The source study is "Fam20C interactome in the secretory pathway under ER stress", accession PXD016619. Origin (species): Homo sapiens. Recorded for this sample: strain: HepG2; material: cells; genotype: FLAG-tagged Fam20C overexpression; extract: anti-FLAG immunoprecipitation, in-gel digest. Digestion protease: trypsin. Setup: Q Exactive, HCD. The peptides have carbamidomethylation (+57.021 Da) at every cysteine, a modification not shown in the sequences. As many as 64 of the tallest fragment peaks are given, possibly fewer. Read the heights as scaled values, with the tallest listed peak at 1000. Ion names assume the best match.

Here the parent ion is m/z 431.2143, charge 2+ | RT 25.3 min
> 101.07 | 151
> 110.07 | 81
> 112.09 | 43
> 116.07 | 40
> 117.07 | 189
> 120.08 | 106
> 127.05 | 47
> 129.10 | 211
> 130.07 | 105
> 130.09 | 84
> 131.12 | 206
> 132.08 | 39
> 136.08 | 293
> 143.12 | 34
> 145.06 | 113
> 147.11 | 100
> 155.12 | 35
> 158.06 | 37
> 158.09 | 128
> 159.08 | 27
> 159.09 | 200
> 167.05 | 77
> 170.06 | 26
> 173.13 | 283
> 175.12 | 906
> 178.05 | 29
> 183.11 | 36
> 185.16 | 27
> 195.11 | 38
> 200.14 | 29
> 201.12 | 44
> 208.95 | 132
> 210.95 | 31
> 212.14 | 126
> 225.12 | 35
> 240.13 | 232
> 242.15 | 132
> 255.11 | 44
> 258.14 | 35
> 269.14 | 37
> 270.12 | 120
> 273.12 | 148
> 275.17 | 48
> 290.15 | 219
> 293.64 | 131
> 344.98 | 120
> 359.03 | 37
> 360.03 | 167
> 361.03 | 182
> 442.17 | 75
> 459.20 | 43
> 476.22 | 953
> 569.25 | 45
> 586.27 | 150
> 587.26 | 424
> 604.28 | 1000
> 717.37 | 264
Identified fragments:
ion	m/z
y1 +R	175.12
y2 +D	290.15
y3 +W	476.22
y4 +Q	604.28
y5 +L	717.37
b2 +GS	145.06
b3 +L	258.14
y1-NH3	158.09
y2-NH3	273.12
y3-NH3	459.20
y4-H2O	586.27
y4-NH3	587.26
y4-H2O++	293.64
b2-H2O	127.05
b3-H2O	240.13
a2	117.07
int(SL-CO)	173.13
int(SL-H2O)	183.11
int(SL)	201.12
int(LQ)	242.15
immonium Q	101.07
immonium R-NH3	112.09
immonium W	159.09
Sequences that fit:
1. GSLQWDR | 0.99
Molecular formula: C37H56N12O12; Calculated monoisotopic mass: 860.4141 Da; Mass error: -0.0 ppm; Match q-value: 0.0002; Protein match: 5'-nucleotidase domain-containing protein 2 (NT5DC2, Q9H857); Residues: 318-324; Organism: Homo sapiens; Order taken from the database: G1-S2